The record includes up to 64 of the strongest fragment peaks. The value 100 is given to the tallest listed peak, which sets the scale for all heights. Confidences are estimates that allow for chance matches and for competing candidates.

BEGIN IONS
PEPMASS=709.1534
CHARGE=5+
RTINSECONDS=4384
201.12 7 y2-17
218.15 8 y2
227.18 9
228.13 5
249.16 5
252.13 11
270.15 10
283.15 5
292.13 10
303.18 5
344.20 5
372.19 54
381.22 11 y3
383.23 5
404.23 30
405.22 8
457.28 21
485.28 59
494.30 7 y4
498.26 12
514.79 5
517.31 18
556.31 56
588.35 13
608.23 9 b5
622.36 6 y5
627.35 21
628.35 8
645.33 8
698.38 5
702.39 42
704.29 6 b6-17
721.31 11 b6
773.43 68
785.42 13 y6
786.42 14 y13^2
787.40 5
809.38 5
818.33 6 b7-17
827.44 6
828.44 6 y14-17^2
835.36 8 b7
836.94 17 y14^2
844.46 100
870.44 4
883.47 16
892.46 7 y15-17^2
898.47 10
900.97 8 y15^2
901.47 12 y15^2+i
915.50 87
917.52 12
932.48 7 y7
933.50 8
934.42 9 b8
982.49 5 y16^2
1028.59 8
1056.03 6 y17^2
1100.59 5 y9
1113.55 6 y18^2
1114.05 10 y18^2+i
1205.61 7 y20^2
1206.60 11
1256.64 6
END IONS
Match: NSYENLNVPTALDFYQTSLRDPAFYQLYAK
Estimated probability: 99%
Other contenders: none
Modified residues: none | Molecular formula: C163H237N39O50 | Precursor mass error: +3.0 ppm | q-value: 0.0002 | Protein match: Arylphorin-like (LOC113516215, A0ABM3N0F0) | Precursor neutral mass: 3540.731 Da | Residues the ladder does not order: N1-N5, P9-T10, A11-L12, S18-D21, P22-A23, A29-K30

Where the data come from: The sample originates from Galleria mellonella. The study asks whether wax worm (Galleria mellonella larva) saliva and its enzymes oxidize and depolymerize polyethylene. Saliva proteins were profiled by shotgun proteomics, and fractions from size exclusion and ion exchange chromatography were analysed to narrow down candidate oxidases. The sample: material: saliva; time: larva; medium: beeswax. Protein cleavage by trypsin. Instrument | Q Exactive HF.